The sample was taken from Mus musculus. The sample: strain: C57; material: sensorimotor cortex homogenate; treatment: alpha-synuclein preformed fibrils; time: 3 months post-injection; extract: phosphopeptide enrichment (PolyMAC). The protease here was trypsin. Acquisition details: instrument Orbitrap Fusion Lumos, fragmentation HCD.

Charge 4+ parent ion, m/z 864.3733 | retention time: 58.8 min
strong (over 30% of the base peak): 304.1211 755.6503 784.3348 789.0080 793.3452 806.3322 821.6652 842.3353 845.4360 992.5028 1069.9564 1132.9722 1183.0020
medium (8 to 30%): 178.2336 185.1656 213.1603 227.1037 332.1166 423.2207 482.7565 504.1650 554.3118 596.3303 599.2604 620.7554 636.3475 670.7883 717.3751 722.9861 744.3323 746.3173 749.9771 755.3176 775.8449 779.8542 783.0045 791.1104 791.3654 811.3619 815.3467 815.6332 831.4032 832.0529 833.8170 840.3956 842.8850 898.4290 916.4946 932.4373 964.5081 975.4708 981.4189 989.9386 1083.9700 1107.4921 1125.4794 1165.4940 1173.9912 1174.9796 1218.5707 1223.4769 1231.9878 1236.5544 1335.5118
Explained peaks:
y7	916.4946
y9++	596.3303
y13++	840.3956
y15++	981.4189
y19++	1231.9878
y19+++	821.6652
b5	554.3118
b6	717.3751
b7	845.4360
b7++	423.2207
b8	992.5028
y13-H2O++	831.4032
y15-H3PO4++	932.4373
y16-H3PO4++	989.9386
y17-H3PO4++	1069.9564
y19-H3PO4++	1183.0020
y19-NH3++	1223.4769
b8-NH3	975.4708
a8	964.5081
ID: FGIHVYQFPEC(cam)DS(ph)DEDEDFKQQDRELK, probability 90%
Elemental formula: C147H213N38O55PS
Monoisotopic mass: 3453.4497 Da
Explained intensity: 33%
Order not shown by the fragments: F1-V5, P9-D12, S13-D14, E15-D18, F19-K20, Q21-K27